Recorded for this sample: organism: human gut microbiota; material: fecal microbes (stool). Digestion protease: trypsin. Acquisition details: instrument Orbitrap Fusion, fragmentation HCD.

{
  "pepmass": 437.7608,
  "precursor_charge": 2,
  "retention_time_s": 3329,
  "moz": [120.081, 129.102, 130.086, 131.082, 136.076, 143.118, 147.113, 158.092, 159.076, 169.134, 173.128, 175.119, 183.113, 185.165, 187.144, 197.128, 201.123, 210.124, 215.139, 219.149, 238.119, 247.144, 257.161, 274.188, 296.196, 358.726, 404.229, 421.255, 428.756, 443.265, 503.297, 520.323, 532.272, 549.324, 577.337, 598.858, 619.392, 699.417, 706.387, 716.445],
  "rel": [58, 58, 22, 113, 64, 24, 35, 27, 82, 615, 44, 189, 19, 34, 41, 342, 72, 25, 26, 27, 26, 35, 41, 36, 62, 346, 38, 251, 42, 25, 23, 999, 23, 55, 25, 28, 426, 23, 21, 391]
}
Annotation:
ion	m/z
y4	520.323
internal-PV-CO	169.134
y5	619.392
y6	716.445
y6++	358.726
internal-PV	197.128
y3	421.255
y1	175.119
a2	131.082
b2	159.076
internal-PVV	296.196
imm(F)	120.081
p-H2O++	428.756
y2-NH3	257.161
y3-NH3	404.229
y2	274.188
internal-VF	247.144
internal-VF-CO	219.149
y1-NH3	158.092
b3-H2O	238.119
internal-PVVF	443.265
y4-NH3	503.297
y6-NH3	699.417
Candidates, best first:
1. GTPVVFVR | 0.99
Modified residues: none
Formula: C41H67N11O10
Precursor mass error: -0.2 ppm
Matched intensity: 87%